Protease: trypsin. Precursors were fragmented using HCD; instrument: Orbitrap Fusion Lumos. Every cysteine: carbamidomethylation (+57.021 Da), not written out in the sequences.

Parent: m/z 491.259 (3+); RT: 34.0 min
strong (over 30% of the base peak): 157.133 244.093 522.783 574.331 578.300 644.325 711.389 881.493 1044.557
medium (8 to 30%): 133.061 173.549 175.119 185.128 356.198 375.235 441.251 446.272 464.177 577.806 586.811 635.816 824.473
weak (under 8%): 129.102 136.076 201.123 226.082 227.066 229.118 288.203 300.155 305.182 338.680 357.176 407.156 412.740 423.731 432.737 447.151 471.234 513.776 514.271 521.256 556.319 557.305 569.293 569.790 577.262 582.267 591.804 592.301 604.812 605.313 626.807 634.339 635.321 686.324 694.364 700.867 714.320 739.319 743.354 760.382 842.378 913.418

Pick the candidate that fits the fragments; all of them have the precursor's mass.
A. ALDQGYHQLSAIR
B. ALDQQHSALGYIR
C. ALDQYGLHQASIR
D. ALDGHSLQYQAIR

Select C (ALDQYGLHQASIR). b and y ion matches: 13 for A, 9 for B, 18 for C and 9 for D.

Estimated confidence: almost certain
Identified fragments: 136.076 -> immonium Y, 157.133 -> a2, 175.119 -> y1, 185.128 -> b2, 201.123 -> internal SI, 229.118 -> internal LD, 244.093 -> internal DQ, 288.203 -> y2, 300.155 -> b3, 356.198 -> y6(2+), 357.176 -> internal LDQ, 375.235 -> y3, 407.156 -> internal DQY, 412.740 -> y7(2+), 432.737 -> y8-NH3(2+), 441.251 -> y8(2+), 446.272 -> y4, 464.177 -> internal DQYG, 471.234 -> internal YGLH, 513.776 -> y9-H2O(2+), 514.271 -> y9-NH3(2+), 522.783 -> y9(2+), 556.319 -> y5-H2O, 557.305 -> y5-NH3, 574.331 -> y5, 577.806 -> y10-H2O(2+), 578.300 -> y10-NH3(2+), 586.811 -> y10(2+), 635.321 -> y11-H2O(2+), 635.816 -> y11-NH3(2+), 644.325 -> y11(2+), 694.364 -> y6-NH3, 700.867 -> y12(2+), 711.389 -> y6, 824.473 -> y7, 881.493 -> y8, 1044.557 -> y9